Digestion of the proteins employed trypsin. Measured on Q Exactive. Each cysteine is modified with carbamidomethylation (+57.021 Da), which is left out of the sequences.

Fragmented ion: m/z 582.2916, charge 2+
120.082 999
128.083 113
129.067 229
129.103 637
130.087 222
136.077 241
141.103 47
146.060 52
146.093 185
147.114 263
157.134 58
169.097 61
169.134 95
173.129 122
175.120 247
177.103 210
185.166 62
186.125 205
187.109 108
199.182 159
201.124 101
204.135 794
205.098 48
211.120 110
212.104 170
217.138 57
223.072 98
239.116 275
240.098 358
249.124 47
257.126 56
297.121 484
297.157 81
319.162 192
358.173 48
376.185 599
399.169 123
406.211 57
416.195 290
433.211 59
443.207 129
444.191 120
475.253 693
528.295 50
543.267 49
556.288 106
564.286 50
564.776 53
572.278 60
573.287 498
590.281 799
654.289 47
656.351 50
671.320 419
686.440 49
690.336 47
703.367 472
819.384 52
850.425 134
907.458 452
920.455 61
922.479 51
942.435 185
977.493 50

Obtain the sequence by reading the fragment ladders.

The precursor at m/z 582.2916, charge 2+, has a neutral mass of 1162.569 Da.

y series, reading in from the C-terminus, initial value water plus a proton (19.018):
y1 147.114: +128.096 = K
y2 204.135: +57.021 = G
y3 319.162: +115.027 = D
y4 376.185: +57.023 = G
y5 475.253: +99.068 = V
y6 590.281: +115.028 = D
y7 703.367: +113.086 = L/I
y9 907.458: +204.091 = a gap (could be F + G, in either order)
Subtracting the last y ion from MH+: 256.12 = a mass that would fit Q + Q

Sequence with mass gaps: <256.12><204.091>LDVGDGK. L = Leu or Ile.

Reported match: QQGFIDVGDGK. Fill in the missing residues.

256.12 Da is QQ, whose residues add up to 256.117.
204.091 Da is GF, whose residues add up to 204.090.
The peptide's calculated mass is 1162.562 Da.

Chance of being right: 99%
Peak identities: imm F at 120.082; y6 at 590.281; y2 at 204.135; y5 at 475.253; y1-H2O at 129.103; y4 at 376.185; parent-H2O²⁺ at 573.287; b3-NH3 at 297.121; y7 at 703.367; y9 at 907.458; b6-H2O at 671.320; b2-NH3 at 240.098; b2-H2O at 239.116; y1 at 147.114; y1-NH3 at 130.087; int GF-CO at 177.103; y2-H2O at 186.125; y3 at 319.162; b9-H2O at 942.435; b4-H2O at 443.207; b4-NH3 at 444.191; y2-NH3 at 187.109; b5-H2O at 556.288; int GFID at 433.211; b2 at 257.126; y4-H2O at 358.173; int GF at 205.098